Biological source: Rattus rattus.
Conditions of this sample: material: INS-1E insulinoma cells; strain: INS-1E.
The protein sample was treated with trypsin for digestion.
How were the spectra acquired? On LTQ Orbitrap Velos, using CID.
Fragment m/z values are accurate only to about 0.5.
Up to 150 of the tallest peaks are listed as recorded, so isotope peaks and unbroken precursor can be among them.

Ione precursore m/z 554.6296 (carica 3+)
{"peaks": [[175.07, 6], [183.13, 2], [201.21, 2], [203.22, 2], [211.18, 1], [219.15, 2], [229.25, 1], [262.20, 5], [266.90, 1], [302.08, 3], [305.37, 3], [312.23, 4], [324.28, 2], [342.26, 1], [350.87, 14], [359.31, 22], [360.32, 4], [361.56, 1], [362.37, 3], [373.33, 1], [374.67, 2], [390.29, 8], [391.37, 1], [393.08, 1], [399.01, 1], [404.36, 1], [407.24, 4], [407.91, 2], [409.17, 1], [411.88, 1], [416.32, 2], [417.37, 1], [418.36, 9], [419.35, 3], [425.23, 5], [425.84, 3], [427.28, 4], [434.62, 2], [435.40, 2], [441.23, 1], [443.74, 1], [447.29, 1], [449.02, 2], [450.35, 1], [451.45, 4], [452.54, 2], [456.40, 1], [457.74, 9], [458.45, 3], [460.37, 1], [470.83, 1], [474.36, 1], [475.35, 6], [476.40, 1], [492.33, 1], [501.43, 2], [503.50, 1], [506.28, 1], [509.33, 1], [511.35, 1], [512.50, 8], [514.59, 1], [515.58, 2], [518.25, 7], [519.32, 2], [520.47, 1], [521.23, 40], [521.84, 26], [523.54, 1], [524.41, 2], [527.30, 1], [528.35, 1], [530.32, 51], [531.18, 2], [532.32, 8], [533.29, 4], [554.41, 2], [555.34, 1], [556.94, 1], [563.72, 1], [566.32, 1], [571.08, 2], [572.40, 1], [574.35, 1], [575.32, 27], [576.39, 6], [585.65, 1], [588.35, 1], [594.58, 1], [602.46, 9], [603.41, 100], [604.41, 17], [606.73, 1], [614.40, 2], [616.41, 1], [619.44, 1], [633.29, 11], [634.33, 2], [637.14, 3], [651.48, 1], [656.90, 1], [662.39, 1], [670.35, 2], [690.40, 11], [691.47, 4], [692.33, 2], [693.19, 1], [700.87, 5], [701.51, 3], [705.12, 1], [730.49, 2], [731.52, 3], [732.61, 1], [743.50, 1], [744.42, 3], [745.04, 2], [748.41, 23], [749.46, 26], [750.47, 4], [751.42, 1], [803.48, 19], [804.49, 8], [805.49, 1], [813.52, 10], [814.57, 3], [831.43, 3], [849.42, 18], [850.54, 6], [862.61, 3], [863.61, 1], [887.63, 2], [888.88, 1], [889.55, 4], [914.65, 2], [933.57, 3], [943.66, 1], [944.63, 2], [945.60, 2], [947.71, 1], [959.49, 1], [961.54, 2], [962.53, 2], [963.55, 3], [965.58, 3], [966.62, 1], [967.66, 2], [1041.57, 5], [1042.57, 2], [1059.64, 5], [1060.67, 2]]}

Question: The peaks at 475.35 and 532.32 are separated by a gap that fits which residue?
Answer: The distance between the peaks is 56.97, which fits the residue mass of glycine (G), 57.02.

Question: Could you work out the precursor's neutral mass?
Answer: Subtract 1.00728 from the m/z and multiply the result by 3: 1660.867 Da.

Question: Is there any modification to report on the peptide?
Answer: Yes, the peptide is modified: an iTRAQ 8-plex tag on the N-terminus.

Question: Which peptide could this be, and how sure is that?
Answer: [iTRAQ8plex]-GLGAPLTDDQQSR 99%

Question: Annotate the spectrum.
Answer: y1 at 175.07; y2 at 262.20; y3 at 390.29; y4 at 518.25; y5 at 633.29; y6 at 748.41; y7 at 849.42; y7²⁺ at 425.23; y9 at 1059.64; y9²⁺ at 530.32; b1 at 362.37; b2 at 475.35; b3 at 532.32; b4 at 603.41; b5²⁺ at 350.87; b6 at 813.52; b6²⁺ at 407.24; b7²⁺ at 457.74; b11²⁺ at 700.87; b12²⁺ at 744.42; y7-H2O at 831.43; y9-H2O at 1041.57; y9-H2O²⁺ at 521.23; a4 at 575.32; y3 M+1 at 391.37; b2 M+1 at 476.40; y4 M+1 at 519.32; b4 M+1 at 604.41; y5 M+1 at 634.33; b6 M+1 at 814.57; y7 M+1 at 850.54; y9-H2O M+1 at 1042.57; y9 M+1 at 1060.67

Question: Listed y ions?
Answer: y1, y2, y3, y4, y5, y6, y7 and y9.

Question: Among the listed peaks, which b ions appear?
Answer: b1, b2, b3, b4, b5, b6, b7, b11 and b12.

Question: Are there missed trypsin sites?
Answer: There are none.

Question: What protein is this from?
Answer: TRIO and F-actin binding protein (Triobp, A0ABK0LC42, Rattus norvegicus), residues 1660 to 1672 (not unique: other genes encoding it, 1).